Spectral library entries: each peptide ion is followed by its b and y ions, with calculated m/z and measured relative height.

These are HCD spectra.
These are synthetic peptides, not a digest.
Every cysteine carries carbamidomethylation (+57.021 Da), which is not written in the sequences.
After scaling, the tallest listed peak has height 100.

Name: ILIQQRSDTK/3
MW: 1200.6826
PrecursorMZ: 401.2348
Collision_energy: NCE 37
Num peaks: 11
147.113 45 y1
227.175 23 b2
248.160 100 y2
363.187 2 y3
431.723 9 y7++
450.219 5 y4
488.265 11 y8++
544.807 3 y9++
734.379 38 y6
862.438 59 y7
975.522 8 y8

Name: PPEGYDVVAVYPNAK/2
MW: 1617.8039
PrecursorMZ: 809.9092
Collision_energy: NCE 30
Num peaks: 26
147.113 9 y1
195.113 3 b2
218.150 15 y2
324.155 9 b3
332.193 6 y3
381.177 4 b4
429.246 100 y4
544.240 11 b5
592.309 38 y5
659.267 22 b6
691.377 8 y6
758.336 19 b7
761.383 33 y14++
762.414 18 y7
857.404 23 b8
861.483 14 y8
928.441 34 b9
960.551 11 y9
1027.510 44 b10
1075.578 9 y10
1190.573 34 b11
1238.642 3 y11
1295.663 8 y12
1424.706 6 y13
1472.706 1 b14
1521.758 3 y14

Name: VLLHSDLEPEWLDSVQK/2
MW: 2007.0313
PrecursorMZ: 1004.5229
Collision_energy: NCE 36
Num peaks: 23
147.113 17 y1
213.160 58 b2
275.171 44 y2
326.244 3 b3
374.240 20 y3
461.272 67 y4
463.303 34 b4
550.335 18 b5
576.299 54 y5
660.335 3 b11++
665.362 47 b6
689.383 28 y6
778.446 28 b7
841.905 9 y14++
875.462 26 y7
907.488 100 b8
1004.505 28 y8
1101.557 72 y9
1133.584 43 b10
1230.600 13 y10
1319.663 10 b11
1343.684 8 y11
1545.743 14 y13

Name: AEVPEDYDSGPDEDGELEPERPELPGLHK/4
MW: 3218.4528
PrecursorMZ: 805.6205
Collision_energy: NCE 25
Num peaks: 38
147.113 2 y1
201.087 100 b2
284.172 5 y2
300.155 48 b3
397.208 2 b4
424.907 3 y11+++
505.616 2 y13+++
526.251 6 b5
551.330 6 y5
636.857 86 y11++
641.278 8 b6
664.414 3 y6
701.378 53 y12++
719.687 56 y19+++
738.694 28 y20+++
757.920 75 y13++
767.705 14 y21+++
804.341 19 b7
806.047 25 y22+++
822.441 14 y14++
850.952 56 y15++
860.401 5 y23+++
908.465 50 y16++
919.368 6 b8
972.987 17 y17++
974.109 100 y26+++
1006.400 6 b9
1007.132 8 y27+++
1030.500 9 y18++
1063.422 11 b10
1079.027 17 y19++
1107.537 9 y20++
1151.053 8 y21++
1208.567 3 y22++
1275.501 3 b12
1347.612 2 y24++
1404.544 2 b13
1705.635 3 b16

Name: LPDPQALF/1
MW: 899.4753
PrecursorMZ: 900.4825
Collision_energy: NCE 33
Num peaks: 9
166.086 6 y1
211.144 12 b2
326.171 21 b3
551.282 32 b5
575.319 73 y5
622.320 100 b6
690.346 5 y6
735.404 30 b7
787.398 17 y7